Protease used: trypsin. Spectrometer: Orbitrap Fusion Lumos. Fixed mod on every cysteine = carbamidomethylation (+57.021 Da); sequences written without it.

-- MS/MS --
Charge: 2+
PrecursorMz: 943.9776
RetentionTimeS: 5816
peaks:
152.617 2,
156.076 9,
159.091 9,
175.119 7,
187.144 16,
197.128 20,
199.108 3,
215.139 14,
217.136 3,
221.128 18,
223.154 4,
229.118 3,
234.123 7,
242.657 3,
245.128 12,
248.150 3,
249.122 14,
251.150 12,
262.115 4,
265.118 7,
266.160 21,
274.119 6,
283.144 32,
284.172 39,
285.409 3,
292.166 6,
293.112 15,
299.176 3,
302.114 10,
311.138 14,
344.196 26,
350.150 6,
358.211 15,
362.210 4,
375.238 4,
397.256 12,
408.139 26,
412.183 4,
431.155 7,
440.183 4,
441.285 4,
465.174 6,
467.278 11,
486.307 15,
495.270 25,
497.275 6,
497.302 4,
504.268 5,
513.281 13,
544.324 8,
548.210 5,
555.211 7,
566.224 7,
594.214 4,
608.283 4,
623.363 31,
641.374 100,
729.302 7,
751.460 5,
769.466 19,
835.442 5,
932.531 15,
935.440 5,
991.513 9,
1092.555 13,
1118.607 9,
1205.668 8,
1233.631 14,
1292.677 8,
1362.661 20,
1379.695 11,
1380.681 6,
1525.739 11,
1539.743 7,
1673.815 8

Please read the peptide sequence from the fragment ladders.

The precursor ion (m/z 943.9776, charge 2+) has a neutral mass of 1885.941 Da.

Stepping through the y ions from the C-terminus, beginning from water plus a proton (19.018):
y2 284.172: +265.154 = a gap, perhaps H + K
y3 397.256: +113.084 = L/I
y4 544.324: +147.068 = F
y5 641.374: +97.050 = P
y6 769.466: +128.092 = K
y7 932.531: +163.065 = Y
y8 1118.607: +186.076 = W
y9 1233.631: +115.024 = D
y10 1362.661: +129.030 = E
y11 1525.739: +163.078 = Y
Intact peptide (MH+) less the final y ion: 361.21 = residues left unassigned

With a proton (1.007) as the starting point, the b ladder from the N-terminus reads:
b2 215.139: +214.132 = a gap, perhaps L/I + T
b3 362.210: +147.071 = F

Combined: (214.132 Da)FYEDWYKPFL(265.154 Da). These steps give only the mass of each gap. Each L may be isoleucine.

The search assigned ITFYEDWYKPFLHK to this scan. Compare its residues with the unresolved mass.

IT accounts for the 214.132 gap (calc. 214.132).
HK accounts for the 265.154 gap (calc. 265.154).
The whole peptide comes to 1885.940 Da, against 1885.941 measured.

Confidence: firm
Peak identities: immonium W = 159.091, a2 = 187.144, b2-H2O = 197.128, b2 = 215.139, y2-H2O = 266.160, y2 = 284.172, b3-H2O = 344.196, internal PFL = 358.211, b3 = 362.210, y3 = 397.256, internal YED = 408.139, internal TFY = 412.183, internal EDW = 431.155, internal FYE = 440.183, internal DWY = 465.174, internal KPFL = 486.307, internal PFLH = 495.270, y4 = 544.324, internal YEDW = 594.214, y5 = 641.374, y6 = 769.466, y7 = 932.531, y8 = 1118.607, y9 = 1233.631, y10 = 1362.661, y11 = 1525.739